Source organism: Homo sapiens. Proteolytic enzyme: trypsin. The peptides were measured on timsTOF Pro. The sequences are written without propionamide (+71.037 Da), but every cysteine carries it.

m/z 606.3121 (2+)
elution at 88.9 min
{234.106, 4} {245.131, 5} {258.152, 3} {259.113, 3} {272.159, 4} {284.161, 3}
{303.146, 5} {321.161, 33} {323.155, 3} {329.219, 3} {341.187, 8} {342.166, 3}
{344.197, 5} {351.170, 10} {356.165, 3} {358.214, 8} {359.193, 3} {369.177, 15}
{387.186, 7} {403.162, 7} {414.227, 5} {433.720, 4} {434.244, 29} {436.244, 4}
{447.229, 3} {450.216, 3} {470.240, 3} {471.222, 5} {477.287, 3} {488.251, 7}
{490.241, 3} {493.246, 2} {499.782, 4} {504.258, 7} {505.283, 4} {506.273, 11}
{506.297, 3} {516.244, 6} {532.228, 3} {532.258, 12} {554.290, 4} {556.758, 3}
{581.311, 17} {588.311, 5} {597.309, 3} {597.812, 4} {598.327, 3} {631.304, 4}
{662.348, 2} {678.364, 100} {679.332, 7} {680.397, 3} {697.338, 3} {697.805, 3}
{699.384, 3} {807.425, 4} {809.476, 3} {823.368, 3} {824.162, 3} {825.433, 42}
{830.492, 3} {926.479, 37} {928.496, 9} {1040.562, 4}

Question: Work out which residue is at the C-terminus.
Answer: That is lysine (K).

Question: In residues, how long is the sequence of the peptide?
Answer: The peptide has 10 residues.

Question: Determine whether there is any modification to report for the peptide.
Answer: Yes - deamidation on N1.

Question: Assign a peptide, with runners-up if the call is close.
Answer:
#1 N[Deamidated]GLTFPFICK | 98%

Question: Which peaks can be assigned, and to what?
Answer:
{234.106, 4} [none] {245.131, 5} [internal FP] {258.152, 3} [none] {259.113, 3} [none] {272.159, 4} [internal GLT] {284.161, 3} [none]
{303.146, 5} [y2-H2O] {321.161, 33} [y2] {323.155, 3} [none] {329.219, 3} [none] {341.187, 8} [none] {342.166, 3} [none]
{344.197, 5} [none] {351.170, 10} [none] {356.165, 3} [none] {358.214, 8} [internal PFI] {359.193, 3} [a4] {369.177, 15} [b4-H2O]
{387.186, 7} [b4] {403.162, 7} [none] {414.227, 5} [none] {433.720, 4} [none] {434.244, 29} [y3] {436.244, 4} [none]
{447.229, 3} [none] {450.216, 3} [none] {470.240, 3} [none] {471.222, 5} [none] {477.287, 3} [none] {488.251, 7} [none]
{490.241, 3} [none] {493.246, 2} [internal TFPF] {499.782, 4} [none] {504.258, 7} [none] {505.283, 4} [internal FPFI] {506.273, 11} [none]
{506.297, 3} [none] {516.244, 6} [b5-H2O] {532.228, 3} [none] {532.258, 12} [internal PFIC] {554.290, 4} [none] {556.758, 3} [none]
{581.311, 17} [y4] {588.311, 5} [none] {597.309, 3} [precursor-H2O^2] {597.812, 4} [precursor-H2O^2 isotope] {598.327, 3} [none] {631.304, 4} [b6]
{662.348, 2} [none] {678.364, 100} [y5] {679.332, 7} [none] {680.397, 3} [none] {697.338, 3} [none] {697.805, 3} [none]
{699.384, 3} [none] {807.425, 4} [none] {809.476, 3} [none] {823.368, 3} [none] {824.162, 3} [none] {825.433, 42} [y6]
{830.492, 3} [none] {926.479, 37} [y7] {928.496, 9} [none] {1040.562, 4} [none]

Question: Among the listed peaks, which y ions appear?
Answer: y2, y3, y4, y5, y6 and y7.

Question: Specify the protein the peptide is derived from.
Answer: Inositol-tetrakisphosphate 1-kinase (ITPK1, Q13572), residues 148 to 157.